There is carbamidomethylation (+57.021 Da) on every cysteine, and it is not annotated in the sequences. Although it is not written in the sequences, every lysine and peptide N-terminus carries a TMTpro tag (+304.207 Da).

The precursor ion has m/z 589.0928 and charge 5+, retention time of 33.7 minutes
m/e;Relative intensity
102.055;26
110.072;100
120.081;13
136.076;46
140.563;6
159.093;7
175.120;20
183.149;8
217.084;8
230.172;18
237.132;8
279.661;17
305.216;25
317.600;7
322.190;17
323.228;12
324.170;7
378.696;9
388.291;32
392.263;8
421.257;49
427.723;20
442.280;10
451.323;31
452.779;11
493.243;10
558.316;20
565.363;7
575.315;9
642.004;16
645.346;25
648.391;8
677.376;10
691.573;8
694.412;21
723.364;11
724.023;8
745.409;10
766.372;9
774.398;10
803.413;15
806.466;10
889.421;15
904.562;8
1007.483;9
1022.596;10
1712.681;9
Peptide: YRDDMVKEDYEDESHVFR
Estimated confidence: firm
Mods: only the fixed ones
Chemical formula: C116[13C]14H195N29[15N]4O42S
Matched intensity: 61%
Cleavages seen: 10 of 17
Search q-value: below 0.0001
Source protein: Intracellular hyaluronan-binding protein 4 (Habp4, Q9JKS5)
Residues: 328-345
Precursor neutral mass: 2940.428 Da
Peak labels:
102.055 immonium E
110.072 immonium H
120.081 immonium F
136.076 immonium Y
175.120 y(1)
217.084 ES internal
279.661 y(4)(2+)
305.216 cleaved tag
322.190 y(2)
324.170 SHV internal
378.696 y(6)-H2O(2+)
421.257 y(3)
427.723 b(4)(2+)
493.243 b(5)(2+)
558.316 y(4)
642.004 b(10)(3+)
645.346 y(5)
723.364 b(12)(3+)
766.372 b(13)(3+)
774.398 y(6)
889.421 y(7)

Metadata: The sample was taken from Mus musculus. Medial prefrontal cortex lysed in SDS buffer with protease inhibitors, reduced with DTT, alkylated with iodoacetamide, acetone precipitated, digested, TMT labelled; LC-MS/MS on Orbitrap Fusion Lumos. The sample: material: medial prefrontal cortex. The protease used was trypsin. Recorded on Orbitrap Fusion Lumos.